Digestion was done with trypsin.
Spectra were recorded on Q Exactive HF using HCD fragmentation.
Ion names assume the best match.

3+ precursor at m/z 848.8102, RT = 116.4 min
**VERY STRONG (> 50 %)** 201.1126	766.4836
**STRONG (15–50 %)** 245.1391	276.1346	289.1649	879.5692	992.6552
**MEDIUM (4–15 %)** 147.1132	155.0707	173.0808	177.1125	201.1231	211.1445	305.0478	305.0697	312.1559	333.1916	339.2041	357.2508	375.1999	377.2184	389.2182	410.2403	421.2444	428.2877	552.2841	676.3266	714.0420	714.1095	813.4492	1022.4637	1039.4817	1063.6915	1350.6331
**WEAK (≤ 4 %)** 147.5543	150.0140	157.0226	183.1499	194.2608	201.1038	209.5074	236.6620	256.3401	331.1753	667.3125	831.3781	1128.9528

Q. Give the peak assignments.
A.
* 147.1132 = y1 +K
* 357.2508 = y3 +PL
* 428.2877 = y4 +A
* 766.4836 = y7 +PLQ
* 879.5692 = y8 +I
* 992.6552 = y9 +L
* 1063.6915 = y10 +A
* 276.1346 = b2 +FQ
* 389.2182 = b3 +I
* 552.2841 = b4 +Y
* 1039.4817 = b9
* 1022.4637 = b9-17
* 1350.6331 = b12-18
* 339.2041 = internal-PLQ
* 410.2403 = internal-PLQA

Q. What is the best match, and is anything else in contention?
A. {"FQIYSNQSALESLALIPLQAPLK": 0.99}

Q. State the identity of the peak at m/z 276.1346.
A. m/z 276.1346 is assigned as b2, that is, the first 2 residues (FQ), charge 1+.

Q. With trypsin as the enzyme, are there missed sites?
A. No.

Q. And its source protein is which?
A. Phospholipid transfer protein (Pltp, P55065), residues 393 to 415.

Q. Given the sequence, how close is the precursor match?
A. m/z (calc) = 848.8073; error = +3.5 ppm.